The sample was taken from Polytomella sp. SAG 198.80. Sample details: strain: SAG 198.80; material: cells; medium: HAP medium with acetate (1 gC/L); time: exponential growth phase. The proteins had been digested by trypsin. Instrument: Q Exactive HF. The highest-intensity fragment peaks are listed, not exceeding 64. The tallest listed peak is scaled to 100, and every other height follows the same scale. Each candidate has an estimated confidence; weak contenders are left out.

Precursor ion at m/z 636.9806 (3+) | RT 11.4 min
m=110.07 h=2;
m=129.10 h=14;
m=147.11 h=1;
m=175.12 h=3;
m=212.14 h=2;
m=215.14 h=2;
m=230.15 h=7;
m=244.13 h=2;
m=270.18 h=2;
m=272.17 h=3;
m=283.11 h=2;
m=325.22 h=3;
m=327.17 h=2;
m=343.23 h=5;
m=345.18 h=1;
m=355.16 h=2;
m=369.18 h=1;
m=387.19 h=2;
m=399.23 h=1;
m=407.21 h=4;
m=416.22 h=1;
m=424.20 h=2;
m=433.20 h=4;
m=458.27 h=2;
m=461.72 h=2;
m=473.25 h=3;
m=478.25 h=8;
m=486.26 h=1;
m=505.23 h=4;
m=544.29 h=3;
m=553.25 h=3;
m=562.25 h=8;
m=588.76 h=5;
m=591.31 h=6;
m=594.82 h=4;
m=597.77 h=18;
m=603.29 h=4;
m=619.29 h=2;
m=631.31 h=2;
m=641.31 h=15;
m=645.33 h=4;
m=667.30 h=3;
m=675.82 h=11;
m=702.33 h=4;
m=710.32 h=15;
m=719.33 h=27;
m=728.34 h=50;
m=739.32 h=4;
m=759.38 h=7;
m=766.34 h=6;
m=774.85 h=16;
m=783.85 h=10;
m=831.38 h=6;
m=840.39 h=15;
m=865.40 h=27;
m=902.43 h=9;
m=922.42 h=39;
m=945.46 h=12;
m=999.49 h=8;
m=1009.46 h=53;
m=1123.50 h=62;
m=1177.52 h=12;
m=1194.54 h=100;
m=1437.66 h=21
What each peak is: 175.12 y1 +R, 407.21 y3 +MT, 478.25 y4 +A, 641.31 y5 +Y, 728.34 y6 +S, 865.40 y7 +H, 433.20 y7++, 922.42 y8 +G, 461.72 y8++, 1009.46 y9 +S, 505.23 y9++, 1123.50 y10 +N, 562.25 y10++, 1194.54 y11 +A, 597.77 y11++, 675.82 y13++ +GV, 1437.66 y14 +S, 719.33 y14++, 783.85 y15++ +E, 840.39 y16++ +L, 230.15 b2 +TK, 343.23 b3 +L, 424.20 y7-H2O++, 553.25 y10-H2O++, 588.76 y11-H2O++, 667.30 y13-NH3++, 774.85 y15-H2O++, 212.14 b2-H2O, 325.22 b3-H2O, 244.13 internal-SGV, 387.19 internal-LESG, 110.07 H immonium
Peptide call: TKLESGVANSGHSYAMTR, 0.99
Modifications: none
Formula: C79H129N25O28S
Theoretical neutral mass: 1907.9160 Da
Error: +2.1 ppm
Matched intensity: 78%
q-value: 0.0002
Protein match: Peptidase M16C associated domain-containing protein (PPAR00522_LOCUS9137, A0A7S0UV25)
Protein positions: 181-198
Measured neutral mass: 1907.920 Da
Residues whose order the peaks leave open: T1-K2, G6-V7, M16-T17